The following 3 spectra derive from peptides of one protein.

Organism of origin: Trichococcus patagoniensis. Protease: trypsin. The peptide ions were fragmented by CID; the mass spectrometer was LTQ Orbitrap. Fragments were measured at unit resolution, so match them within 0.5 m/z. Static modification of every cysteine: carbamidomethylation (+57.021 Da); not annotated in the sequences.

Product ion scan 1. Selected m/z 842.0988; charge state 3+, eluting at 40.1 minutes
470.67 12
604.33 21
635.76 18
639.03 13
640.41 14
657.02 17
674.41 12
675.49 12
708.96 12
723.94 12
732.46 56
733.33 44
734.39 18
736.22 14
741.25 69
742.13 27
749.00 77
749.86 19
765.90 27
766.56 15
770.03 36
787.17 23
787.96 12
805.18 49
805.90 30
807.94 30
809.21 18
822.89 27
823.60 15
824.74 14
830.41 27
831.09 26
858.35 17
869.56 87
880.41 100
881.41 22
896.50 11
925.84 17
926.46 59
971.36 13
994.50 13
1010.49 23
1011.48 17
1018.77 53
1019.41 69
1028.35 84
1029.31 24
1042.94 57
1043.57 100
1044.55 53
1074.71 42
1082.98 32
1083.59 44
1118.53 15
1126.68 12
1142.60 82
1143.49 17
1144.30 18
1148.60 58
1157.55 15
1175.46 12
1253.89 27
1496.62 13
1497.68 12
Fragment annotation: y5 at 604.33 | y7 at 880.41 | y8 at 1043.57 | y9 at 1142.60 | y10 2+ at 635.76 | y12 at 1496.62 | y12 2+ at 749.00 | y13 2+ at 805.18 | y14 2+ at 869.56 | y15 2+ at 926.46 | y16 2+ at 1019.41 | y18 2+ at 1148.60 | b5 at 674.41 | b6 at 787.17 | b8 at 1028.35 | b12 2+ at 741.25 | b13 2+ at 822.89 | b14 2+ at 896.50 | b19 2+ at 1175.46 | b12-H2O 2+ at 732.46 | y17 2+ or b17 2+ at 1082.98 | y7 M+1 at 881.41 | b8 M+1 at 1029.31 | y8 M+1 at 1044.55 | y9 M+1 at 1143.49 | y12 M+1 at 1497.68
Candidate: NNMQWIKLPEKVYFEENSVR
Confidence: confident

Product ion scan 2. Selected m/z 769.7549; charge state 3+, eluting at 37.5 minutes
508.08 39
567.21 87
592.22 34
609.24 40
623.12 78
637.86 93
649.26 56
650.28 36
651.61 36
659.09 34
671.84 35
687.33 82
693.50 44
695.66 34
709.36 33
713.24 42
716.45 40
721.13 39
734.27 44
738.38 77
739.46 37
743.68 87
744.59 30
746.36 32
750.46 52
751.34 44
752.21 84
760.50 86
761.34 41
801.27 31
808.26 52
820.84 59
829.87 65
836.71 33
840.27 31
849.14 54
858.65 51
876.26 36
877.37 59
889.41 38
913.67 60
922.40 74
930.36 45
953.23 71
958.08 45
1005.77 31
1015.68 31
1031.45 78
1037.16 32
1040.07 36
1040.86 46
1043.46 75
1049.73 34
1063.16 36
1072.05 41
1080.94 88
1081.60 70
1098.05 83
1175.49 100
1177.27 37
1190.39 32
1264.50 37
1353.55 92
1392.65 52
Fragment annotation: y6 at 592.22 | y7 at 649.26 | y8 at 750.46 | y15 2+ at 716.45 | b8 at 876.26 | b11 at 1175.49 | b12 2+ at 637.86 | b13 2+ at 687.33 | b16 2+ at 829.87 | b17 2+ at 858.65 | b19 2+ at 922.40 | b20 2+ at 958.08 | b21 2+ at 1031.45 | b22 2+ at 1080.94
Candidate: TAELINHPEVAVVLATGGAAM[Oxidation]VK
Confidence: confident

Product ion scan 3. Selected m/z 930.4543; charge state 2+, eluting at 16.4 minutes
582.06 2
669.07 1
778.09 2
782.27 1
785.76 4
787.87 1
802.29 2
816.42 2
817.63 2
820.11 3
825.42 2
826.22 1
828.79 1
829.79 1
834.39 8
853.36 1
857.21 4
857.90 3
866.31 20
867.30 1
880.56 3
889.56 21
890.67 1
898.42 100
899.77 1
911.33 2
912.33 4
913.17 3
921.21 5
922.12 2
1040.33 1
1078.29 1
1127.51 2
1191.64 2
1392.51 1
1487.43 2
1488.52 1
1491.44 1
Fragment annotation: y13 at 1487.43 | y15 2+ at 866.31 | b7 at 820.11 | b7-H2O at 802.29 | y13 M+1 at 1488.52
Candidate: KPM[Oxidation]M[Oxidation]TAKEEISNYTGK
Confidence: confident

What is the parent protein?
Aldehyde-alcohol dehydrogenase (C8U37_1337, A0A2T5I843).

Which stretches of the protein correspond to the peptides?
KPMMTAKEEISNYTGK (12-27), TAELINHPEVAVVLATGGAAMVK (190-212), NNMQWIKLPEKVYFEENSVR (459-478).

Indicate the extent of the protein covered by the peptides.
They cover 7% of the protein, 59 of its 867 residues.